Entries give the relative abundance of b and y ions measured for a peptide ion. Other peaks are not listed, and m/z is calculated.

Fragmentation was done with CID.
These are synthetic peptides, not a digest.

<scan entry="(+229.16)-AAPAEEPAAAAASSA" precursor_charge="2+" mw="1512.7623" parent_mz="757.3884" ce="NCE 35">
<mz>1250.658 1213.570 1179.621 1142.532 1108.584 1037.547 966.509 845.400 798.419 716.357 669.377 548.267 540.334 477.230 469.297 406.193 372.244 335.156 301.207</mz>
<abundance>5 5 16 11 24 16 11 5 34 24 100 3 13 8 5 5 8 3 11</abundance>
<annotation>"b12" "y14" "b11" "y13" "b10" "b9" "b8" "y10" "b6" "y9" "b5" "y7" "b4" "y6" "b3" "y5" "b2" "y4" "b1"</annotation>
</scan>

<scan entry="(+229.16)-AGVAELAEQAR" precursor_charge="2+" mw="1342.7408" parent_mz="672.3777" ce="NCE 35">
<mz>1169.636 1098.599 1043.548 986.527 970.541 887.458 841.498 816.421 770.461 687.378 657.377 574.294 528.334 522.278 503.257 493.767 457.297 444.233 408.714 374.215 358.229 344.193 301.207 287.651 246.156</mz>
<abundance>21 19 47 14 64 62 43 20 50 46 100 43 42 8 11 3 57 6 5 37 28 3 31 3 2</abundance>
<annotation>"b10" "b9" "y10" "y9" "b8" "y8" "b7" "y7" "b6" "y6" "b5" "y5" "b4" "y10^2" "y4" "y9^2" "b3" "y8^2" "y7^2" "y3" "b2" "y6^2" "b1" "y5^2" "y2"</annotation>
</scan>

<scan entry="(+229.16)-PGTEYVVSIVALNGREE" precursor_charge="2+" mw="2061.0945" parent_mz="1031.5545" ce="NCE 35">
<mz>1735.886 1678.865 1629.905 1577.817 1572.883 1458.841 1448.774 1345.756 1285.711 1274.719 1186.643 1175.651 1087.574 1062.567 1000.542 975.535 958.028 887.458 876.466 868.447 839.936 789.412 788.390 777.398 724.891 717.353 643.359 614.335 604.269 593.825 544.291 490.226 485.292 444.233 433.204 384.244</mz>
<abundance>4 4 4 6 4 6 38 27 29 44 58 21 77 38 92 85 27 54 100 8 12 58 54 81 83 31 6 79 29 2 6 17 29 4 2 12</abundance>
<annotation>"y16" "y15" "b14" "y14" "b13" "b12" "y13" "b11" "y12" "b10" "y11" "b9" "y10" "b8" "y9" "b7" "b16^2" "y8" "b6" "y16^2" "y15^2" "y14^2" "y7" "b5" "y13^2" "y6" "y12^2" "b4" "y5" "y11^2" "y10^2" "y4" "b3" "y8^2" "y3" "b2"</annotation>
</scan>

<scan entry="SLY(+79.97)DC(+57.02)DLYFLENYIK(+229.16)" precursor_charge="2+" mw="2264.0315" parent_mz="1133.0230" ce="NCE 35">
<mz>1889.770 1821.893 1776.686 1706.866 1613.623 1546.835 1499.580 1431.808 1370.537 1318.724 1257.453 1155.661 1110.385 1089.507 1032.965 1008.593 947.322 911.450 895.509 853.937 834.238 773.921 766.466 719.211 716.408 652.423 559.180 489.360 444.153 376.276</mz>
<abundance>19 4 7 5 8 9 12 17 15 54 18 100 55 29 10 71 17 10 59 4 12 2 46 5 2 21 6 20 4 35</abundance>
<annotation>"b14" "y12" "b13" "y11" "b12" "y10" "b11" "y9" "b10" "y8" "b9" "y7" "b8" "y14^2" "y13^2" "y6" "b7" "y12^2" "y5" "y11^2" "b6" "y10^2" "y4" "b5" "y9^2" "y3" "b4" "y2" "b3" "y1"</annotation>
</scan>

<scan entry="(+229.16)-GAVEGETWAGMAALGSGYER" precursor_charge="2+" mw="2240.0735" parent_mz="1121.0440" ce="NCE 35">
<mz>1954.896 1937.927 1883.859 1784.791 1774.863 1717.842 1655.748 1630.810 1598.727 1573.788 1469.684 1460.704 1389.667 1368.636 1318.630 1187.589 1182.557 1130.568 1111.520 1059.531 1054.499 942.433 923.458 892.899 873.452 852.421 828.378 799.867 781.384 772.404 668.300 643.361 611.278 586.340 556.264 524.246 457.297 358.229</mz>
<abundance>8 5 22 48 5 5 100 8 15 38 90 45 60 70 55 50 95 35 70 62 32 5 52 5 70 55 5 2 43 92 50 30 12 85 2 10 38 35</abundance>
<annotation>"y19" "b18" "y18" "y17" "b17" "b16" "y16" "b15" "y15" "b14" "y14" "b13" "b12" "y13" "b11" "b10" "y12" "b9" "y11" "b8" "y10" "y18^2" "y9" "y17^2" "b7" "y8" "y16^2" "y15^2" "y7" "b6" "y6" "b5" "y5" "b4" "y11^2" "y4" "b3" "b2"</annotation>
</scan>